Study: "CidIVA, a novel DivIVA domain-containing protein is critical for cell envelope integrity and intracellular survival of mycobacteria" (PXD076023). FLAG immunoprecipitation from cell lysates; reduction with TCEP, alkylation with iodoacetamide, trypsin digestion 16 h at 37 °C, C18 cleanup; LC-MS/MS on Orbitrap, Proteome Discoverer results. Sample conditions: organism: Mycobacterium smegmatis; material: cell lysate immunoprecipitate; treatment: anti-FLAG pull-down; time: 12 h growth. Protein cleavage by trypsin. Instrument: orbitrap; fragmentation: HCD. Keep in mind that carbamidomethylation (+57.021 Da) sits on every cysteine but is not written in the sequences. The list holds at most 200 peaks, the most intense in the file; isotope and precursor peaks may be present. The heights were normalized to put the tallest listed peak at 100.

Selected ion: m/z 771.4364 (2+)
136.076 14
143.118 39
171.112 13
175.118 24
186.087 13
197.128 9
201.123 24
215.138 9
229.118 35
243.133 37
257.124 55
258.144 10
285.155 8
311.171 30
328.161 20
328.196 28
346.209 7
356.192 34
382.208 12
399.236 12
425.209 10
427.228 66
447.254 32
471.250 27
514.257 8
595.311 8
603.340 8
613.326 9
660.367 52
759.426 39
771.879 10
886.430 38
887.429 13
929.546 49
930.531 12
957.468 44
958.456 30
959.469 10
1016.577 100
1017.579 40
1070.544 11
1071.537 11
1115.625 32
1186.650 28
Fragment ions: 143.12 a2, 171.11 b2, 186.09 internal-GGA, 201.12 y2-NH3, 257.12 internal-GGAA, 258.14 internal-AVS, 285.16 b4, 328.20 y4-H2O, 346.21 y4, 356.19 b5, 399.24 a6, 427.23 b6, 447.25 y5, 595.31 b8-H2O, 603.34 y7, 613.33 b8, 660.37 y8, 759.43 y9, 929.55 y11, 1016.58 y12, 1017.58 y12 M+1, 1115.63 y13
Proposed sequence: AVGGAAVSGIVGGVTGAAK, probability 0.99
Molecular formula: C66H116N20O22; Theoretical neutral mass: 1540.8573 Da; Matched intensity: 61%; Cleavages seen: 11 of 18; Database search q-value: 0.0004; Measured neutral mass: 1540.858 Da